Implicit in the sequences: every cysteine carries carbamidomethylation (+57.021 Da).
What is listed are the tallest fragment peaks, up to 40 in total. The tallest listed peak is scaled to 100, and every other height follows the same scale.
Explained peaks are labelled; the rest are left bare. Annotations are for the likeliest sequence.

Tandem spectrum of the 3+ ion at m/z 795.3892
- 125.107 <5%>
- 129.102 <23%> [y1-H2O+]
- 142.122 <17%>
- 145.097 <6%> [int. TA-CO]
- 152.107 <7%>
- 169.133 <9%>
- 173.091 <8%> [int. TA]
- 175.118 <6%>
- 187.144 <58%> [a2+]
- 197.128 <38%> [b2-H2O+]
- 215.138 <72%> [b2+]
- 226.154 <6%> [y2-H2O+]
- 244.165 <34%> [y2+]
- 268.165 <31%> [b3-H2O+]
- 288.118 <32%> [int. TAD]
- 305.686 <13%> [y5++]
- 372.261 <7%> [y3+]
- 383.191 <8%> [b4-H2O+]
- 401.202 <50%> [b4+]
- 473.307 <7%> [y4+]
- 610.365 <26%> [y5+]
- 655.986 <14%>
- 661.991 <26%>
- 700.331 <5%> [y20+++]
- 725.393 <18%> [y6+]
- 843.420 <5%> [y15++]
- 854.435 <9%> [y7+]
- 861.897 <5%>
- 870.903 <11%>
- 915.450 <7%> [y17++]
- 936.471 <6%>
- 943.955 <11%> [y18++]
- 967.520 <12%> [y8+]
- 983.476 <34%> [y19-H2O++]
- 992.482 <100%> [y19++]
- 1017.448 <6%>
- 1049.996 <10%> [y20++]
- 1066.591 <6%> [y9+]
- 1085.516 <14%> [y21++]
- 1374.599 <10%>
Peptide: LTADPGGSSETSSQVLEN[+0.9840]HTKPK - 0.99
Modified residues: deamidation on N18
Error: -1.9 ppm
Explained intensity: 84%
Protein: DNA repair protein complementing XP-C cells (XPC, Q01831)
Taxon: Homo sapiens
Neutral mass: 2383.146 Da
Residues the ladder does not order: L1-T2, G7-S8, S9-Q14, P22-K23

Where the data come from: Sample origin: Homo sapiens. Conditions of this sample: method: strong cation exchange fractionation; extract: strong cation exchange peptide fraction; fraction: SCX fraction 4. Cleavage enzyme: trypsin. Note that fragmentation was by HCD.